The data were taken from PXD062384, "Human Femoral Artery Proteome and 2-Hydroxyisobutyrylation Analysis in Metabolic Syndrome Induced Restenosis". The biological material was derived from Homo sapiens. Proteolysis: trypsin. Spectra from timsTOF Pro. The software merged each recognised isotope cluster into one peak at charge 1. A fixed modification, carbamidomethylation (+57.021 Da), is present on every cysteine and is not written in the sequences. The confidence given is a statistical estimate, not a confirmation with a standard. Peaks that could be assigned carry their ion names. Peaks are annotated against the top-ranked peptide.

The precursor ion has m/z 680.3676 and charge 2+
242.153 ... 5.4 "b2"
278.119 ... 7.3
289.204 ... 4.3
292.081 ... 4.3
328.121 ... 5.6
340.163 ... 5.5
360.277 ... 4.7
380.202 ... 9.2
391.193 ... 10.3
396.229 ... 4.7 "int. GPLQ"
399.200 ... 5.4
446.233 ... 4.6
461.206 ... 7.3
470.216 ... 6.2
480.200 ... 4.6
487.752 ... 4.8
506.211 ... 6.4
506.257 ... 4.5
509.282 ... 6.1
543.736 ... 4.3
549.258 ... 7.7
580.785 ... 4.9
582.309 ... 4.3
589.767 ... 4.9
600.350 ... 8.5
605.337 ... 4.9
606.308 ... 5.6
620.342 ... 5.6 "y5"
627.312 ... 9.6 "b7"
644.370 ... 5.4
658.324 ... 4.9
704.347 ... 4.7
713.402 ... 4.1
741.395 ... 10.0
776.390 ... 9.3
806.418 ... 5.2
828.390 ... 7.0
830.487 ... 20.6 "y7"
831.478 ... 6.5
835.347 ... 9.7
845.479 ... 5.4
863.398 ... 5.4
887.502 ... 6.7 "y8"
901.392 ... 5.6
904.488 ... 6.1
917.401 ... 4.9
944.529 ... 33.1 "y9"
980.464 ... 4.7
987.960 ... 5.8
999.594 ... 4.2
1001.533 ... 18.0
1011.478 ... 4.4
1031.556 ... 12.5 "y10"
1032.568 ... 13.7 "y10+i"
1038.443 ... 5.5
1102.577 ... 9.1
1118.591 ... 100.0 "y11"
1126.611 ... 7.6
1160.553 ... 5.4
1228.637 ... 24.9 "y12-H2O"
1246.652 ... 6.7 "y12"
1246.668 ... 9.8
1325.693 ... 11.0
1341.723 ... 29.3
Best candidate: IQSSGGPLQITMK
Estimated confidence: near certain
Elemental formula: C58H102N16O19S; Error: -1.6 ppm; Explained intensity: 41%; Cleavages seen: 8 of 12; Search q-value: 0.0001; Species: Homo sapiens; Residues the ladder does not order: Q9-K13